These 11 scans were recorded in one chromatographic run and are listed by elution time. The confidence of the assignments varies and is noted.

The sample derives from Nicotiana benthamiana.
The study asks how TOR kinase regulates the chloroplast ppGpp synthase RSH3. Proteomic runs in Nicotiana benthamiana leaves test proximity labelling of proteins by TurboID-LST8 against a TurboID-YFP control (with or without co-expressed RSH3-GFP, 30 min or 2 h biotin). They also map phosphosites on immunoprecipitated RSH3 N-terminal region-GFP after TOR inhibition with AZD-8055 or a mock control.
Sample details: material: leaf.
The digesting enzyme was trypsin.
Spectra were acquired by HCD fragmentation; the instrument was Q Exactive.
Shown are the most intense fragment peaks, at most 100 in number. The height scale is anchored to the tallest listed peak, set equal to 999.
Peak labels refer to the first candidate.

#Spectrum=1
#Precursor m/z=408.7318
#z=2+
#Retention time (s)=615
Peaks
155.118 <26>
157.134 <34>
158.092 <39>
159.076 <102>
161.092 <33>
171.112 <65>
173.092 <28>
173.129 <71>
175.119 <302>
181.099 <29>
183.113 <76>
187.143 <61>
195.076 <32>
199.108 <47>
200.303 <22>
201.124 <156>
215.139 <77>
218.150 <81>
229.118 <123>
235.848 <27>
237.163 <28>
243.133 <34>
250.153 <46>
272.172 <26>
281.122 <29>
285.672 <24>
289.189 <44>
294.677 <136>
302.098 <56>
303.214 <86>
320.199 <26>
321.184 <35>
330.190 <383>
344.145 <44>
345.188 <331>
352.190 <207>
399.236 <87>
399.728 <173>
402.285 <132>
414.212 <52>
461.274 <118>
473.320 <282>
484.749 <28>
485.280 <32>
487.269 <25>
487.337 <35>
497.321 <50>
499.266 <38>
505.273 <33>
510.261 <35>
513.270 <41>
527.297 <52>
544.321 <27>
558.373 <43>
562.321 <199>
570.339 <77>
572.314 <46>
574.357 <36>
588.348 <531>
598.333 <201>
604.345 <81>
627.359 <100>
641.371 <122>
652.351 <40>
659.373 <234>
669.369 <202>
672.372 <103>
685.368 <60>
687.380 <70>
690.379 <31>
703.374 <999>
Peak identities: 158.092: y1-17 | 171.112: internal AV | 175.119: y1 | 201.124: a2 | 229.118: b2 | 237.163: y4^2 | 285.672: y5-18^2 | 294.677: y5^2 | 302.098: internal DDA | 303.214: y2 | 344.145: b3 | 352.190: y6^2 | 399.728: precursor-18^2 | 402.285: y3 | 473.320: y4 | 570.339: y5-18 | 588.348: y5 | 685.368: y6-18 | 703.374: y6
Potential peptides:
1) IDDAVKR, very likely, 95%

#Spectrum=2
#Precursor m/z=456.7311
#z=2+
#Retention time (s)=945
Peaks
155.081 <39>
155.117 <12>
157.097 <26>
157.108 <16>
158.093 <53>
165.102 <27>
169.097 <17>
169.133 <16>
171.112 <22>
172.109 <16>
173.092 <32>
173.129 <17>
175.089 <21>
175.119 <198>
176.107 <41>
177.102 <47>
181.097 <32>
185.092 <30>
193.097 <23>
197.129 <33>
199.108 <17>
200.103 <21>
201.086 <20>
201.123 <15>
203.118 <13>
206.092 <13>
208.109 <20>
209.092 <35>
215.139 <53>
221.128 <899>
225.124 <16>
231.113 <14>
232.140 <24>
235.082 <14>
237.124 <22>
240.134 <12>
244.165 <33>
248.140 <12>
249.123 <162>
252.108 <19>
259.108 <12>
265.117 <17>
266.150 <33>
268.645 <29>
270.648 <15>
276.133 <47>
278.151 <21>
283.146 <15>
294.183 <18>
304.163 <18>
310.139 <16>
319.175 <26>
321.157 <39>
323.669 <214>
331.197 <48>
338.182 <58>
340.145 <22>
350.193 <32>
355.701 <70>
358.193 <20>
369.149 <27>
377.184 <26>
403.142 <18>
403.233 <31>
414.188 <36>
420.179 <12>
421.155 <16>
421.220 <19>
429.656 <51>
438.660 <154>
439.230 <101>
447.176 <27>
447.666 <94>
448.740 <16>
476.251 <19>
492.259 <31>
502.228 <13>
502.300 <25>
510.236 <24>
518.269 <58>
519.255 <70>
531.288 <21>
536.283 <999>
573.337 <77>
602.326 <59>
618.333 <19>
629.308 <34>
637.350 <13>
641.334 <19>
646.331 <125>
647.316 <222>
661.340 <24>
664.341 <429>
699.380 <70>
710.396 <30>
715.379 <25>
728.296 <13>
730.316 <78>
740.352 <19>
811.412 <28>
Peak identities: 157.108: y1-18 | 158.093: y1-17 | 171.112: internal PT-28 | 175.119: y1 | 181.097: internal PT-18 | 199.108: internal PT | 221.128: a2 | 231.113: b2-18 | 237.124: internal TY-28 | 248.140: internal FQ-28 | 249.123: b2 | 265.117: internal TY | 268.645: y4^2 | 276.133: internal FQ | 321.157: y2-17 | 323.669: y5-18^2 | 338.182: y2 | 377.184: b3 | 421.220: y3-18 | 439.230: y3 | 518.269: y4-18 | 519.255: y4-17 | 536.283: y4 | 646.331: y5-18 | 647.316: y5-17 | 664.341: y5 | 811.412: y6
Potential peptides:
1) TFQPTYR, near certain, 98%

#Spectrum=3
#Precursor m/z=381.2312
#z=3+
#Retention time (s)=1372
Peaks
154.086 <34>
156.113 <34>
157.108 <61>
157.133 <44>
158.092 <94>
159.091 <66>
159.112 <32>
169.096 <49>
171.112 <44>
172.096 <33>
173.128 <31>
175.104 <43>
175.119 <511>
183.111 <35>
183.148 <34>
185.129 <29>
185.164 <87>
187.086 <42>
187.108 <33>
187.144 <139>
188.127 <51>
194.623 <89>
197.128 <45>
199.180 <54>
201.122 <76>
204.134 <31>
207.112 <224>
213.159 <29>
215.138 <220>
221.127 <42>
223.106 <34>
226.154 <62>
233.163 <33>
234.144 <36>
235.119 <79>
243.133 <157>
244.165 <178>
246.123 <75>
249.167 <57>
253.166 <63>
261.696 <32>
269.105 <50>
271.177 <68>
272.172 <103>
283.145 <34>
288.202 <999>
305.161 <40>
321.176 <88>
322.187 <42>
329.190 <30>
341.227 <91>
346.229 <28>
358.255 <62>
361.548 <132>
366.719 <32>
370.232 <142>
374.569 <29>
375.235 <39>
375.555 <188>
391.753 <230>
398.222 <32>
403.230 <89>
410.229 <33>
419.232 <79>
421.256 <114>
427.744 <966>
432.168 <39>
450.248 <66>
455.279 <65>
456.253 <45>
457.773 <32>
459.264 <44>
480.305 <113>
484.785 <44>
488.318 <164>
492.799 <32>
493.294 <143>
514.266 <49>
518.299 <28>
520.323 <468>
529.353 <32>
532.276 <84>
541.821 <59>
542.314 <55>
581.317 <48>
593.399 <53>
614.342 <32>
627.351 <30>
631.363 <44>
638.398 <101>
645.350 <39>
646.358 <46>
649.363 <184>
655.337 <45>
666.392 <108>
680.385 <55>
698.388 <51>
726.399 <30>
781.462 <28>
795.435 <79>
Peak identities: 157.108: y1-18 | 157.133: internal LA-28 | 158.092: y1-17 | 175.119: y1 | 185.129: internal LA | 215.138: internal LE-28 | 243.133: internal LE | 249.167: b4^2 | 253.166: b2-17 | 271.177: y2-17 | 288.202: y2 | 341.227: b3 | 370.232: b6^2 | 375.235: precursor-18^3 | 375.555: precursor-17^3 | 403.230: y3 | 419.232: b7-17^2 | 427.744: b7^2 | 480.305: b4-17 | 484.785: y8-17^2 | 493.294: y8^2 | 514.266: y4-18 | 532.276: y4 | 627.351: y5-18 | 645.350: y5
Potential peptides:
1) RLARLEDLR, toss-up, 60%
2) RLARLDELR, long shot, 15%
3) something else, long shot, 25%
These differ by one swap of neighbours.

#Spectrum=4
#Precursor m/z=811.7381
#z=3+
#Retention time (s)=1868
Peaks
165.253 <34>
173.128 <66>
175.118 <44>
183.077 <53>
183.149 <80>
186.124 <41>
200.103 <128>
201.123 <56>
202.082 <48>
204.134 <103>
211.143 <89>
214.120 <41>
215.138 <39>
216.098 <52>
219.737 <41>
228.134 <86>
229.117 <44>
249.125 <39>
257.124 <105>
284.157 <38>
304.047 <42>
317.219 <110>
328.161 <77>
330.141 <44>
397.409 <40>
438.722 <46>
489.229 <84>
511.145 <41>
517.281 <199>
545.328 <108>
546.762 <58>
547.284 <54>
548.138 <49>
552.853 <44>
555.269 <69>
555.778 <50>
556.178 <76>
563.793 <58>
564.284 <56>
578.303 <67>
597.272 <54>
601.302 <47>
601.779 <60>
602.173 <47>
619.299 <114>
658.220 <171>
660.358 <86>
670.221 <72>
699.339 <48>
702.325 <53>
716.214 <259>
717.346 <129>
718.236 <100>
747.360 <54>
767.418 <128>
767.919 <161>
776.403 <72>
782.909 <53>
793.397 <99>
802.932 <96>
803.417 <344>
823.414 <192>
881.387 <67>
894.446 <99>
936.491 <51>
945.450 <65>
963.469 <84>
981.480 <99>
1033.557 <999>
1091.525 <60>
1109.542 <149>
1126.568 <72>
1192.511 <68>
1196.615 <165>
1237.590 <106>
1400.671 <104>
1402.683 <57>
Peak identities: none made
Potential peptides: unassigned

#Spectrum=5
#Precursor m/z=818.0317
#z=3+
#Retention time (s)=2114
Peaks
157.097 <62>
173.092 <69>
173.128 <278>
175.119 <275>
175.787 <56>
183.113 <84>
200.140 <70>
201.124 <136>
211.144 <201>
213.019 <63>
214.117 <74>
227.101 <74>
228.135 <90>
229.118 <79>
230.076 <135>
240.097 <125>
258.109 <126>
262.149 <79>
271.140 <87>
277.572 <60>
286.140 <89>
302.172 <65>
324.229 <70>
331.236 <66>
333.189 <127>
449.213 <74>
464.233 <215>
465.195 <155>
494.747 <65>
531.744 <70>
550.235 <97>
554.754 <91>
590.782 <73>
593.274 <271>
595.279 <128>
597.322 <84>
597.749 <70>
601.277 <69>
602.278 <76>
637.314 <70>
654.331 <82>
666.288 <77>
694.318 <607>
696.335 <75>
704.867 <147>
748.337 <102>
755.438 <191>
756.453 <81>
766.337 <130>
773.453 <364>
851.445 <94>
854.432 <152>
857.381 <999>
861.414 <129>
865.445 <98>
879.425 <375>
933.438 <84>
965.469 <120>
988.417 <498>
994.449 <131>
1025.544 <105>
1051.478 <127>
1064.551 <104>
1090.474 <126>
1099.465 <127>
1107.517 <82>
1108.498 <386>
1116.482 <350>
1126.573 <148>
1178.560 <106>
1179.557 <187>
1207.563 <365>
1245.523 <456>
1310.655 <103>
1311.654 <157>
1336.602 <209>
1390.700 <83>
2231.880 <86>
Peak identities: none made
Potential peptides: no reliable match

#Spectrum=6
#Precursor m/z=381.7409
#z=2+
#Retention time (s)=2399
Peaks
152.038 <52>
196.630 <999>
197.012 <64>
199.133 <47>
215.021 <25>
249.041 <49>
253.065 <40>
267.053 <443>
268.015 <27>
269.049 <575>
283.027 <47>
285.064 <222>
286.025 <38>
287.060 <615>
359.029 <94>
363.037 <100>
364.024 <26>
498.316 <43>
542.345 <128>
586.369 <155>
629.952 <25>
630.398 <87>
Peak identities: none made
Potential peptides: no confident match

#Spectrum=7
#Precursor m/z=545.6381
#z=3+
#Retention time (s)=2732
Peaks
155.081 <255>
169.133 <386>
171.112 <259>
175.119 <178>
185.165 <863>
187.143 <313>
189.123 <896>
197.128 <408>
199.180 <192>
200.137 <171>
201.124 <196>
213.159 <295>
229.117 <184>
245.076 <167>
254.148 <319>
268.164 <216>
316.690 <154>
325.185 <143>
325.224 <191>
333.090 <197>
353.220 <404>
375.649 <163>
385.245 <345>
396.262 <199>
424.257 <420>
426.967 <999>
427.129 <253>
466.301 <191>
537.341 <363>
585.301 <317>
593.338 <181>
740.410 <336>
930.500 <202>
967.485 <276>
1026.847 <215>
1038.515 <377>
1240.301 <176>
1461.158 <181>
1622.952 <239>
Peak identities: none made
Potential peptides: unknown

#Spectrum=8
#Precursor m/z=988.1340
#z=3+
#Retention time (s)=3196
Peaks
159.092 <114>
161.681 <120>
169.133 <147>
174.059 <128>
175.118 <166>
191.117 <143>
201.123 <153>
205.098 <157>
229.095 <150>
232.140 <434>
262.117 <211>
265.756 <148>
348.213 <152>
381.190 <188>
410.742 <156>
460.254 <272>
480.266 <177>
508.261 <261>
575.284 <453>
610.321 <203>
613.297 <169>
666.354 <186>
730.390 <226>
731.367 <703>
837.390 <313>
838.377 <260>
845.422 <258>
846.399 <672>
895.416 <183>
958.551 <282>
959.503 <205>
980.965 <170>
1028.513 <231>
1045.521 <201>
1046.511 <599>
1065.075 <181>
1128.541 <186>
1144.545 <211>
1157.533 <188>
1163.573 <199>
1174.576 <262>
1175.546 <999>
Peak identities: 175.118: y1 | 205.098: b2 | 232.140: y2 | 262.117: b3 | 460.254: y4 | 508.261: b5 | 575.284: y5 | 731.367: y7 | 845.422: y8 | 1028.513: y10-17 | 1045.521: y10 | 1144.545: b11-17
Potential peptides:
1) GFGFVTYSSSKEVNDAIDSLNGVDLDGR, very likely, 90%

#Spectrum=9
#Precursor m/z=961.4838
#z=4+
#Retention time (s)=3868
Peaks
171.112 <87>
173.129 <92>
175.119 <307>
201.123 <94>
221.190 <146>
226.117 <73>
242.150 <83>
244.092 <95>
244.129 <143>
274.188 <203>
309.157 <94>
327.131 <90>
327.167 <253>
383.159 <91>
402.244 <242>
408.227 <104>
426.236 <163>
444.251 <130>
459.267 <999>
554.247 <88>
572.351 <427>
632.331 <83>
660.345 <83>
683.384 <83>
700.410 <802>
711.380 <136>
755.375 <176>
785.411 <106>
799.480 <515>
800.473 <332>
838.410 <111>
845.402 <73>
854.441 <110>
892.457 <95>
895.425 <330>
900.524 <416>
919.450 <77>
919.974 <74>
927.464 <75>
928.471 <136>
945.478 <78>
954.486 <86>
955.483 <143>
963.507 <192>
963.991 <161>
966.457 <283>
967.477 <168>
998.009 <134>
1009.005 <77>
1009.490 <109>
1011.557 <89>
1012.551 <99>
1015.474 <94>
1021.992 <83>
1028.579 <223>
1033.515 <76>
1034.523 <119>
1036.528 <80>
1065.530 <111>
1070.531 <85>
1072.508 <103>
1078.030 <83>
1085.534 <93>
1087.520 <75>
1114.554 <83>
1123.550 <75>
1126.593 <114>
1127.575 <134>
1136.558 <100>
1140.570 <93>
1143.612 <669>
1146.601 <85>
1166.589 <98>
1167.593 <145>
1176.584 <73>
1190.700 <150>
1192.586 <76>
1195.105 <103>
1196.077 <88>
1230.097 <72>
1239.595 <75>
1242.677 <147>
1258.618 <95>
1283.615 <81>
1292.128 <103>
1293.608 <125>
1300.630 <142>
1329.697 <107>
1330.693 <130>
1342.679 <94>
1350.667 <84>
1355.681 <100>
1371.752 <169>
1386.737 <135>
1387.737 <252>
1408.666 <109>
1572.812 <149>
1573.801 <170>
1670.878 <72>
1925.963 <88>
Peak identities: none made
Potential peptides: unassigned

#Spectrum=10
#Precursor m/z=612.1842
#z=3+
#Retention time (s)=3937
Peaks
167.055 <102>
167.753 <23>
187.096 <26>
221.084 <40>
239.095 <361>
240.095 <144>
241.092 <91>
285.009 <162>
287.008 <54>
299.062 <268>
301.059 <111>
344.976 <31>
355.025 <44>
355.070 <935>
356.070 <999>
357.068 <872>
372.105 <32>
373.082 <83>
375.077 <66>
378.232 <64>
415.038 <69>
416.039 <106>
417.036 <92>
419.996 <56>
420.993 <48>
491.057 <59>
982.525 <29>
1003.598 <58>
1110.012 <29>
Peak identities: none made
Potential peptides: unidentified

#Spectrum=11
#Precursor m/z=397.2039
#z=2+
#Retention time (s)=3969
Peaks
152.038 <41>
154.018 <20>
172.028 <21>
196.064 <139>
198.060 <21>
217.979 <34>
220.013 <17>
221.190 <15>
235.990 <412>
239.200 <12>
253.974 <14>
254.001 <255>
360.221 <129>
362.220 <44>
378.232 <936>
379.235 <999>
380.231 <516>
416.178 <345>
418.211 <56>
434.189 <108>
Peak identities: none made
Potential peptides: no reliable match